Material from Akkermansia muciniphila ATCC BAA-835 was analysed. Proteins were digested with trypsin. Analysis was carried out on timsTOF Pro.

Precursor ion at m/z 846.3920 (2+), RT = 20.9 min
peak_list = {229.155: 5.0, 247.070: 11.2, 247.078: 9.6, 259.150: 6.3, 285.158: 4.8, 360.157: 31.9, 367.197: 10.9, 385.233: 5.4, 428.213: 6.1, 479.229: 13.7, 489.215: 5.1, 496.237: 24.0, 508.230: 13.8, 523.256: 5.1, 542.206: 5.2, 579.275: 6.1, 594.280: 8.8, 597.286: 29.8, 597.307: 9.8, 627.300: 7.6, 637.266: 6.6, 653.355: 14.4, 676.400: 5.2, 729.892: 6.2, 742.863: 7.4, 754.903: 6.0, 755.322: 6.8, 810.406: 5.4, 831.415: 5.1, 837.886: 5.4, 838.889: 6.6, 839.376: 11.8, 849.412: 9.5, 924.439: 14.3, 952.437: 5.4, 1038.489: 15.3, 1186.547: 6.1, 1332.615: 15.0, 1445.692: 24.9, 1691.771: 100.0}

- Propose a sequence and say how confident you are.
  MDLFFNNNVTEGYK
How sure: 0.99

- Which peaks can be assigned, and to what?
  y3+ = 367.197; y4+ = 496.237; y5+ = 597.286; y7+ = 810.406; y8+ = 924.439; y9+ = 1038.489; y11+ = 1332.615; y12+ = 1445.692; b2+ = 247.078; b3+ = 360.157; y5-H2O+ = 579.275; b4-H2O+ = 489.215; p-NH3++ = 837.886; p+ = 1691.771; int DLFF = 523.256

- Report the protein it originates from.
  Type II site-specific deoxyribonuclease (Amuc_1564, B2ULJ8), residues 1 to 14.

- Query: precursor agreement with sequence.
  Calculated m/z 846.3903 implies an error of +2.0 ppm.

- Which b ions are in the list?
  b2 and b3.

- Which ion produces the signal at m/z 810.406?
  The peak at m/z 810.406 is the ion y7+, which here means the last 7 residues (NVTEGYK), charge 1+.